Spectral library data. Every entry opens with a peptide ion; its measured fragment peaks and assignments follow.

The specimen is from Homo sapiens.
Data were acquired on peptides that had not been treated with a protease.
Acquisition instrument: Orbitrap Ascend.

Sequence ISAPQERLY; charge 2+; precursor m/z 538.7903
110.0713	2,
120.0810	12,
128.1072	4,
130.0656	1,
136.0760	8 Imm-Y,
149.0449	2,
156.9608	1,
159.0923	1,
165.0555	3,
166.0868	3,
173.1288	10 a2,
174.5174	1,
178.5067	1,
182.0817	6 y1,
183.1131	9 b2-H2O,
183.1493	3,
187.1447	2,
188.0713	4,
189.0884	2,
199.1809	2,
201.1235	10 b2,
211.1444	2,
216.1349	2,
217.0830	2,
226.1194	2 internal-PQ,
233.1649	5,
246.6164	1,
251.1522	2,
253.5928	1,
254.1502	8 b3-H2O,
257.1971	9,
281.0518	5,
292.7026	1,
295.1672	2 y2,
299.0631	2,
301.0599	2,
304.8504	2,
310.2114	2,
314.1721	4,
394.7003	2 y6-NH3(2+),
396.6940	1,
417.0358	4,
468.1875	2,
481.7938	2,
505.1052	3,
553.2770	2,
562.2264	2,
565.0903	5,
580.3099	6 y4,
581.2693	5,
621.4258	3,
669.3082	2,
708.3700	9 y5,
781.3871	3,
805.4224	100 y6,
814.3674	3,
815.3734	8,
829.6615	2,
875.4310	5,
876.4540	36 y7,
963.4919	31 y8,
976.4703	2,
977.4832	3,
1076.6056	19
Confidence in the match: 0.99

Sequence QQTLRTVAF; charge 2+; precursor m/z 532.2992
120.0808	14 Imm-F,
128.0818	1,
129.0658	2,
129.1023	2,
132.1021	1,
136.0758	14,
141.1021	1,
146.0925	1,
166.0865	12 y1,
173.1287	2,
176.1070	2,
182.0813	1,
185.0925	1,
186.1239	2,
187.1078	2,
191.1181	1,
200.1391	1,
203.1394	1,
211.1193	2,
212.1028	1,
226.0826	1,
237.1234	8 y2,
239.1154	3 b2-H2O,
240.0983	4 b2-NH3,
244.0933	1,
246.1452	1,
249.1602	7,
257.1245	3 b2,
277.1552	2,
281.1497	2,
284.1247	1,
297.1561	3,
329.2299	1,
341.1450	2 b3-NH3,
347.1877	3,
355.7014	2 b6-H2O(2+),
356.1933	2 b6-NH3(2+),
364.7050	1 b6(2+),
392.1814	5,
412.1812	2,
414.2410	1 b7(2+),
419.2017	1,
425.2151	1,
466.7556	2,
475.2602	2,
489.2359	1,
504.2925	2,
514.2864	3,
540.2430	3,
560.2725	2,
561.2711	5,
593.3404	3 y5,
610.3316	2 b5-NH3,
642.3960	1,
667.3547	1,
671.3499	6,
676.3458	1,
688.3307	3,
693.3669	2,
699.4099	2,
706.4229	4 y6,
711.3810	6 b6-NH3,
756.4368	3,
764.4440	3,
781.4660	3,
782.4509	4,
784.4311	8,
787.4501	3,
792.4402	1,
804.4355	2,
807.4732	22 y7,
809.4618	6 b7-H2O,
810.4489	16 b7-NH3,
816.4582	3,
817.3918	2,
827.4770	2 b7,
832.4353	3,
853.4887	4,
863.4639	1,
878.5031	1,
880.5085	14 b8-H2O,
881.4862	17 b8-NH3,
898.5073	7 b8,
915.4064	1,
917.5040	2,
931.4238	2,
932.4194	4,
947.4747	2,
1028.5573	11,
1045.5791	100,
1063.5823	16 precursor
Confidence in the match: 0.99